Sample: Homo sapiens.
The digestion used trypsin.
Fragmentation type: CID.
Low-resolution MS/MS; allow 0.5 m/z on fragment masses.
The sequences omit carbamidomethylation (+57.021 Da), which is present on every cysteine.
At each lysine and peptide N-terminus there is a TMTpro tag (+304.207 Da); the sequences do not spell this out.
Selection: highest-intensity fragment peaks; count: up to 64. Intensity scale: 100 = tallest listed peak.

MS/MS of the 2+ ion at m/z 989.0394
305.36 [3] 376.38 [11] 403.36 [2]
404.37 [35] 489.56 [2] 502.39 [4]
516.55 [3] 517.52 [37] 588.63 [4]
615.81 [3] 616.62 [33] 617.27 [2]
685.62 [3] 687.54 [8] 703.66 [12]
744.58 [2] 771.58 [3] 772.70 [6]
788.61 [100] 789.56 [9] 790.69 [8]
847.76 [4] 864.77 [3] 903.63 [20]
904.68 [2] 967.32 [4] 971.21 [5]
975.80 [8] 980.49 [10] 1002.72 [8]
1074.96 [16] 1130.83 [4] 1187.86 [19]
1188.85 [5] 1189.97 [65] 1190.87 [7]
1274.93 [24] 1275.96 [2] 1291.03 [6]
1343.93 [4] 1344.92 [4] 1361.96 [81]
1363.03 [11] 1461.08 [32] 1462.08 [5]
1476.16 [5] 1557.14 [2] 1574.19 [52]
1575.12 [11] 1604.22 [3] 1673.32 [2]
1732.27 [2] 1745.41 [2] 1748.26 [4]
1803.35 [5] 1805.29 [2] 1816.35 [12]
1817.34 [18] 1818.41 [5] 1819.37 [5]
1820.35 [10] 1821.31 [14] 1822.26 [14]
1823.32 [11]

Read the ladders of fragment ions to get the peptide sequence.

Precursor neutral mass is 1976.064 Da (m/z 989.0394, charge state 2+).

y ladder (C-terminus first), start = water + proton (19.018):
y(n) 502.39: +483.37 = a gap (residues unknown)
y(n) 687.54: +185.15 = a gap that could be A + N, or G + Q
y(n) 788.61: +101.07 = T
y(n) 903.63: +115.02 = D
y(n) 1002.72: +99.09 = V
y(n) 1130.83: +128.11 = Q
y(n) 1187.86: +57.03 = G
y(n) 1274.93: +87.07 = S
y(n) 1361.96: +87.03 = S
y(n) 1461.08: +99.12 = V
y(n) 1574.19: +113.11 = L/I
From the final y ion to the full peptide (MH+): 402.88 = V with the terminal +304.21

b ladder from the N-terminus, baseline proton = 1.007:
b1 404.37: +403.36 = V with the terminal +304.21
b2 517.52: +113.15 = L/I
b3 616.62: +99.10 = V
b4 703.66: +87.04 = S
b6 847.76: +144.10 = a gap that could be G + S
b7 975.80: +128.04 = Q
b8 1074.96: +99.16 = V
b9 1189.97: +115.01 = D
b10 1291.03: +101.06 = T
b12 1476.16: +185.13 = a gap that could be A + N, or G + Q
b13 1604.22: +128.06 = Q
b14 1732.27: +128.05 = Q
b15 1803.35: +71.08 = A
Whole peptide (MH+, less water) minus the last b ion: 155.71 = R

Result: VLVSSGQVDT{185.13}QQAR, incomplete where a mass is shown. L is written for L/I.

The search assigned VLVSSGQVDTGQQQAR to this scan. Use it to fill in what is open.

The gap of 185.13 is GQ, calculated 185.080.
The peptide's calculated mass is 1976.061 Da.

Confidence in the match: almost certain, 99%
Assigned peaks: 376.38 [a(1)], 404.37 [b(1)], 489.56 [a(2)], 502.39 [y(4)], 517.52 [b(2)], 588.63 [a(3)], 616.62 [b(3)], 685.62 [b(4)-H2O], 687.54 [y(6)], 703.66 [b(4)], 771.58 [y(7)-NH3], 772.70 [b(5)-H2O], 788.61 [y(7)], 789.56 [y(7) 13C], 847.76 [b(6)], 903.63 [y(8)], 904.68 [y(8) 13C], 975.80 [b(7)], 980.49 [prec-H2O^2], 1002.72 [y(9)], 1074.96 [b(8)], 1130.83 [y(10)], 1187.86 [y(11)], 1188.85 [y(11) 13C], 1189.97 [b(9)], 1190.87 [b(9) 13C], 1274.93 [y(12)], 1275.96 [y(12) 13C], 1291.03 [b(10)], 1343.93 [y(13)-H2O], 1361.96 [y(13)], 1363.03 [y(13) 13C], 1461.08 [y(14)], 1462.08 [y(14) 13C], 1476.16 [b(12)], 1557.14 [y(15)-NH3], 1574.19 [y(15)], 1575.12 [y(15) 13C], 1604.22 [b(13)], 1732.27 [b(14)], 1803.35 [b(15)]